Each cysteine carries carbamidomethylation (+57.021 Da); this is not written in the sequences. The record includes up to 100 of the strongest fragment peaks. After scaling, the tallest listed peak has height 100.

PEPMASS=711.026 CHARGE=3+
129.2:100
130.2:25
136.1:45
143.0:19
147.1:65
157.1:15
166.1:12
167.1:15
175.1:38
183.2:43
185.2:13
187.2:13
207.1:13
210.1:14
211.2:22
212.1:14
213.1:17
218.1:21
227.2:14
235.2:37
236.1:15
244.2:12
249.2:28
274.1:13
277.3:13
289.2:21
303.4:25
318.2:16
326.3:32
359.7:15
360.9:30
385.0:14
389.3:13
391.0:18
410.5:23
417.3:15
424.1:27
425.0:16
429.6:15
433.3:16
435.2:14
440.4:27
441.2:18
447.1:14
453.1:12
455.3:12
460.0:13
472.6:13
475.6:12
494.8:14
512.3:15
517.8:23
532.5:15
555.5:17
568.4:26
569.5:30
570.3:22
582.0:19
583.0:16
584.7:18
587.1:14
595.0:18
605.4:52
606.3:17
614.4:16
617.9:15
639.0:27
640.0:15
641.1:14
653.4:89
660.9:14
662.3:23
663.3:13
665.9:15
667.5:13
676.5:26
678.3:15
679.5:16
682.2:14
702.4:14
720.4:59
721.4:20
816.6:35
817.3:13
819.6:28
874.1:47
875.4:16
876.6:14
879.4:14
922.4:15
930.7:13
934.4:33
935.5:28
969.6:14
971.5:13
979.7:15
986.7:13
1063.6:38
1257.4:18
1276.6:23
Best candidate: SSPLDNKLNVEDVDSTKNR, confident
Molecular formula: C87H147N27O35 | Calculated mass: 2130.0553 Da | Intensity explained: 33% | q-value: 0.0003 | Residues whose order the peaks leave open: S1-P3, N6-L8, S15-T16, N18-R19
Peaks accounted for:
ion	m/z
y2	289.2
y3	417.3
y5	605.4
y6	720.4
y6^2	360.9
y7	819.6
y8	934.4
y9	1063.6
y9^2	532.5
y10^2	582.0
y11	1276.6
y11^2	639.0
y14^2	816.6
y15^2	874.1
y16^2	930.7
b9	969.6
y6-H2O	702.4
a2	147.1
b2-H2O or y1-H2O	157.1
y1 or b2	175.1
y17^3 or b18^3	653.4
y5 13C	606.3
y6 13C	721.4

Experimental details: The sample under study is from Homo sapiens. Experimental condition: material: cerebrospinal fluid; time: first demyelinating attack. Protein cleavage by trypsin. Analysis was carried out on Orbitrap Fusion. Fragment masses are of low resolution, good to about 0.5 m/z.